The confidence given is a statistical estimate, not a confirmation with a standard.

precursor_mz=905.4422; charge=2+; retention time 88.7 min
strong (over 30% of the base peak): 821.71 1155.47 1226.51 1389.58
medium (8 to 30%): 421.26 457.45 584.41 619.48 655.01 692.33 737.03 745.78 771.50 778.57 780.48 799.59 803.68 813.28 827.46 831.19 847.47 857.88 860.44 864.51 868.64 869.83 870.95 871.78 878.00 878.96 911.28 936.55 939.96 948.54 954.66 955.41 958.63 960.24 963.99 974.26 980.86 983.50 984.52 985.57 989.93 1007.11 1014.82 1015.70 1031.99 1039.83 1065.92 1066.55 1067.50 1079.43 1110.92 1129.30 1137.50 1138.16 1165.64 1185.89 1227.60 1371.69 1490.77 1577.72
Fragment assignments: y_4 (421.26); y_9 (983.50); b_7 (955.41); b_9 (1155.47); b_10 (1226.51); b_11 (1389.58); b_12 (1490.77); b_13 (1577.72); b_9-H2O (1137.50); b_10 iso1 (1227.60)
Putative peptide: ELYEYEKSIAYTSTI (confidence 0.99)
Calculated monoisotopic mass: 1808.8720 Da; Precursor mass error: -1.2 ppm; Backbone bonds with an ion: 7 of 14; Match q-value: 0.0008; Protein match: Vigilin 1 (vgl1, O59810); Position in protein: 885-899; Precursor neutral mass: 1808.870 Da; Cleavage: one end was not made by the enzyme; Residues whose order the peaks leave open: E1-E6, S8-I9, T14-I15

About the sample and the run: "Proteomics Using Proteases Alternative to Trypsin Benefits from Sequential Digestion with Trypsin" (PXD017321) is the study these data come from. The origin of the sample is Schizosaccharomyces pombe OY26. Sample details: strain: oy26; material: whole cell lysate; extract: in-gel digest with AspN. The enzyme used for digestion was Asp-N. Instrument and fragmentation method: LTQ Orbitrap Elite, CID. Expect fragment mass errors of up to 0.5 m/z.